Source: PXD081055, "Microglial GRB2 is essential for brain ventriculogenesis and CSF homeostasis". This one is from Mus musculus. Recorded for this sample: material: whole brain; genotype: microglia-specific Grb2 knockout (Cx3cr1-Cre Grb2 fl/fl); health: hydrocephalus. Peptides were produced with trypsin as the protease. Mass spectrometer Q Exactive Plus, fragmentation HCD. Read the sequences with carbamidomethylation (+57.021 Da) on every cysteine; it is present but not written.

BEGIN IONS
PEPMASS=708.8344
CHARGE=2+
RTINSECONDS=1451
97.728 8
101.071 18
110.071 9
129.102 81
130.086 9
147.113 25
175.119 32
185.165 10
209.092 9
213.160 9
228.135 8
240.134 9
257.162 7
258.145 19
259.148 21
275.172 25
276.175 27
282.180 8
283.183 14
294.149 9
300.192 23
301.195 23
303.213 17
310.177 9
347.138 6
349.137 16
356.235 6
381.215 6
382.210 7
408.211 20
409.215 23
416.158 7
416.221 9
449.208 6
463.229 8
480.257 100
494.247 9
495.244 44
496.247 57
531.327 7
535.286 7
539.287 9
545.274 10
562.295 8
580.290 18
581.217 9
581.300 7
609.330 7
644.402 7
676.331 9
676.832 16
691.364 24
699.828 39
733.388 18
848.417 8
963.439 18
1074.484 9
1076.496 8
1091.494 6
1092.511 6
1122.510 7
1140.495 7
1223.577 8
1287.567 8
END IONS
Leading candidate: EPVQDDSDLDRK [firm]
Mods: none; Monoisotopic mass: 1415.6529 Da; Mass error: +1.0 ppm; Matched intensity: 26%; Neutral mass: 1415.654 Da; Stretches of unproven order: E1-V3, S7-D8, L9-D10
Explained peaks: y1 = 147.113; y2 = 303.213; y4 = 531.327; y6 = 733.388; y7 = 848.417; y8 = 963.439; y9 = 1091.494; y1-H2O = 129.102; y1-NH3 = 130.086; y9-NH3 = 1074.484; b2-H2O = 209.092; p-H2O²⁺ = 699.828; imm(Q) = 101.071